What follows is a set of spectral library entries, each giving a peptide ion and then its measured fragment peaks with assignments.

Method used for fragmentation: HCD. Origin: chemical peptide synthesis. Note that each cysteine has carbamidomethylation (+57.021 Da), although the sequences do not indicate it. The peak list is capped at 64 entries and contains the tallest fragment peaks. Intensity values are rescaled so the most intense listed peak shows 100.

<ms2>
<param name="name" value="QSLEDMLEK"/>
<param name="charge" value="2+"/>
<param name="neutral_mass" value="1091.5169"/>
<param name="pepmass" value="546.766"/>
<ions>
<p mz="147.113" intensity="5" assignment="y1"/>
<p mz="201.123" intensity="1" assignment="int. SL"/>
<p mz="216.098" intensity="2" assignment="b2"/>
<p mz="243.135" intensity="2" assignment="int. LE"/>
<p mz="258.146" intensity="1" assignment="y2-H2O"/>
<p mz="266.150" intensity="2"/>
<p mz="276.155" intensity="4" assignment="y2"/>
<p mz="284.160" intensity="1"/>
<p mz="294.144" intensity="2"/>
<p mz="312.156" intensity="3" assignment="b3-NH3"/>
<p mz="389.239" intensity="3" assignment="y3"/>
<p mz="430.213" intensity="1" assignment="y7-H2O^2"/>
<p mz="439.221" intensity="4" assignment="y7^2"/>
<p mz="441.198" intensity="3" assignment="b4-NH3"/>
<p mz="515.254" intensity="3"/>
<p mz="520.283" intensity="5" assignment="y4"/>
<p mz="524.259" intensity="15"/>
<p mz="528.757" intensity="1"/>
<p mz="529.248" intensity="3"/>
<p mz="537.291" intensity="1"/>
<p mz="537.761" intensity="100" assignment="precursor-H2O^2"/>
<p mz="538.751" intensity="2"/>
<p mz="555.238" intensity="1" assignment="b5-H2O"/>
<p mz="556.226" intensity="4" assignment="b5-NH3"/>
<p mz="635.307" intensity="13" assignment="y5"/>
<p mz="687.263" intensity="2" assignment="b6-NH3"/>
<p mz="746.340" intensity="3" assignment="y6-H2O"/>
<p mz="754.343" intensity="1"/>
<p mz="764.350" intensity="11" assignment="y6"/>
<p mz="800.350" intensity="2" assignment="b7-NH3"/>
<p mz="877.433" intensity="6" assignment="y7"/>
<p mz="879.466" intensity="1"/>
<p mz="964.466" intensity="2" assignment="y8"/>
</ions>
</ms2>
Probability: 99%

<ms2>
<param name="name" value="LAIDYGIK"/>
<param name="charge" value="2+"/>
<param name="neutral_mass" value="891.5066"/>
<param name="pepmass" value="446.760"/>
<ions>
<p mz="147.113" intensity="2" assignment="y1"/>
<p mz="157.134" intensity="37" assignment="a2"/>
<p mz="185.128" intensity="46" assignment="b2"/>
<p mz="298.212" intensity="2" assignment="b3"/>
<p mz="317.219" intensity="2" assignment="y3"/>
<p mz="354.700" intensity="7" assignment="y6^2"/>
<p mz="413.240" intensity="1" assignment="b4"/>
<p mz="437.742" intensity="1"/>
<p mz="449.203" intensity="1" assignment="int. IDYG"/>
<p mz="480.281" intensity="11" assignment="y4"/>
<p mz="562.286" intensity="1"/>
<p mz="595.309" intensity="21" assignment="y5"/>
<p mz="633.324" intensity="1" assignment="b6"/>
<p mz="708.392" intensity="100" assignment="y6"/>
<p mz="779.430" intensity="46" assignment="y7"/>
</ions>
</ms2>
Probability: 99%

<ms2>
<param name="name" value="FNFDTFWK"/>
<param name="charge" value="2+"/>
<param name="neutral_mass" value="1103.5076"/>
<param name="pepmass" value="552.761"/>
<ions>
<p mz="120.081" intensity="70" assignment="F immonium"/>
<p mz="129.102" intensity="5" assignment="y1-H2O"/>
<p mz="130.086" intensity="4" assignment="y1-NH3"/>
<p mz="136.075" intensity="3"/>
<p mz="147.113" intensity="18" assignment="y1"/>
<p mz="159.092" intensity="2" assignment="W immonium"/>
<p mz="165.102" intensity="3"/>
<p mz="175.119" intensity="2"/>
<p mz="185.128" intensity="2"/>
<p mz="199.180" intensity="8"/>
<p mz="211.144" intensity="4"/>
<p mz="217.097" intensity="14"/>
<p mz="227.175" intensity="6"/>
<p mz="234.124" intensity="11" assignment="a2"/>
<p mz="235.107" intensity="2"/>
<p mz="243.117" intensity="2"/>
<p mz="243.134" intensity="2"/>
<p mz="245.092" intensity="19" assignment="b2-NH3"/>
<p mz="262.118" intensity="72" assignment="b2"/>
<p mz="269.113" intensity="6"/>
<p mz="279.098" intensity="2"/>
<p mz="284.196" intensity="5"/>
<p mz="288.204" intensity="2"/>
<p mz="304.701" intensity="2"/>
<p mz="333.192" intensity="16" assignment="y2"/>
<p mz="342.239" intensity="3"/>
<p mz="364.166" intensity="5"/>
<p mz="409.187" intensity="4" assignment="b3"/>
<p mz="419.265" intensity="2"/>
<p mz="422.206" intensity="3" assignment="y6^2"/>
<p mz="435.201" intensity="3" assignment="int. TFW"/>
<p mz="439.259" intensity="3"/>
<p mz="439.290" intensity="2"/>
<p mz="444.790" intensity="2"/>
<p mz="447.262" intensity="4"/>
<p mz="479.226" intensity="4" assignment="y7^2"/>
<p mz="480.261" intensity="7" assignment="y3"/>
<p mz="488.230" intensity="2"/>
<p mz="492.193" intensity="5"/>
<p mz="496.247" intensity="3"/>
<p mz="504.785" intensity="2"/>
<p mz="507.186" intensity="6" assignment="b4-NH3"/>
<p mz="514.372" intensity="4"/>
<p mz="524.213" intensity="2" assignment="b4"/>
<p mz="535.243" intensity="6"/>
<p mz="543.266" intensity="2"/>
<p mz="543.758" intensity="5" assignment="precursor-H2O^2"/>
<p mz="544.251" intensity="19" assignment="precursor-NH3^2"/>
<p mz="565.523" intensity="2"/>
<p mz="581.307" intensity="22" assignment="y4"/>
<p mz="590.227" intensity="4"/>
<p mz="607.248" intensity="2" assignment="b5-H2O"/>
<p mz="608.236" intensity="3" assignment="b5-NH3"/>
<p mz="627.455" intensity="3"/>
<p mz="696.334" intensity="28" assignment="y5"/>
<p mz="741.545" intensity="2"/>
<p mz="755.306" intensity="2" assignment="b6-NH3"/>
<p mz="843.403" intensity="100" assignment="y6"/>
<p mz="877.512" intensity="5"/>
<p mz="912.601" intensity="2"/>
<p mz="920.542" intensity="3"/>
<p mz="922.416" intensity="2"/>
<p mz="940.418" intensity="15" assignment="y7-NH3"/>
<p mz="957.446" intensity="34" assignment="y7"/>
</ions>
</ms2>
Probability: 99%

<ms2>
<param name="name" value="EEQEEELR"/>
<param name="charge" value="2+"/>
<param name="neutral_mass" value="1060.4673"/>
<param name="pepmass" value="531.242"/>
<ions>
<p mz="101.071" intensity="13" assignment="Q immonium"/>
<p mz="102.055" intensity="4" assignment="a1"/>
<p mz="129.102" intensity="14"/>
<p mz="136.076" intensity="4"/>
<p mz="147.113" intensity="10"/>
<p mz="147.423" intensity="4"/>
<p mz="175.119" intensity="45" assignment="y1"/>
<p mz="195.076" intensity="10"/>
<p mz="201.098" intensity="7"/>
<p mz="213.087" intensity="24"/>
<p mz="231.098" intensity="20" assignment="a2"/>
<p mz="240.098" intensity="4" assignment="int. EQ-H2O"/>
<p mz="241.082" intensity="68" assignment="b2-H2O"/>
<p mz="258.108" intensity="28" assignment="int. EQ"/>
<p mz="259.092" intensity="26" assignment="b2"/>
<p mz="260.124" intensity="10"/>
<p mz="288.203" intensity="50" assignment="y2"/>
<p mz="341.145" intensity="7"/>
<p mz="351.129" intensity="7"/>
<p mz="352.113" intensity="6"/>
<p mz="369.140" intensity="77" assignment="b3-H2O"/>
<p mz="370.124" intensity="8" assignment="b3-NH3"/>
<p mz="384.189" intensity="9"/>
<p mz="384.685" intensity="4"/>
<p mz="387.151" intensity="9" assignment="b3"/>
<p mz="393.193" intensity="64" assignment="y6-H2O^2"/>
<p mz="399.235" intensity="4" assignment="y3-H2O"/>
<p mz="402.198" intensity="37" assignment="y6^2"/>
<p mz="417.246" intensity="59" assignment="y3"/>
<p mz="431.748" intensity="4"/>
<p mz="435.151" intensity="4"/>
<p mz="457.713" intensity="5" assignment="y7-H2O^2"/>
<p mz="463.146" intensity="6"/>
<p mz="466.719" intensity="6" assignment="y7^2"/>
<p mz="477.207" intensity="5"/>
<p mz="480.175" intensity="4"/>
<p mz="481.158" intensity="10"/>
<p mz="486.707" intensity="7"/>
<p mz="494.234" intensity="8"/>
<p mz="495.711" intensity="9"/>
<p mz="498.183" intensity="27" assignment="b4-H2O"/>
<p mz="499.242" intensity="4"/>
<p mz="499.288" intensity="4"/>
<p mz="508.753" intensity="4"/>
<p mz="509.794" intensity="10"/>
<p mz="513.229" intensity="8"/>
<p mz="520.767" intensity="14"/>
<p mz="521.761" intensity="6"/>
<p mz="522.268" intensity="25"/>
<p mz="523.288" intensity="5"/>
<p mz="528.278" intensity="6" assignment="y4-H2O"/>
<p mz="546.288" intensity="100" assignment="y4"/>
<p mz="574.178" intensity="5"/>
<p mz="627.224" intensity="10" assignment="b5-H2O"/>
<p mz="639.310" intensity="4"/>
<p mz="657.319" intensity="18" assignment="y5-H2O"/>
<p mz="662.877" intensity="5"/>
<p mz="675.331" intensity="98" assignment="y5"/>
<p mz="750.342" intensity="4"/>
<p mz="756.269" intensity="6" assignment="b6-H2O"/>
<p mz="768.348" intensity="13"/>
<p mz="786.362" intensity="32" assignment="y6-NH3"/>
<p mz="803.389" intensity="62" assignment="y6"/>
<p mz="932.413" intensity="4"/>
</ions>
</ms2>
Probability: 99%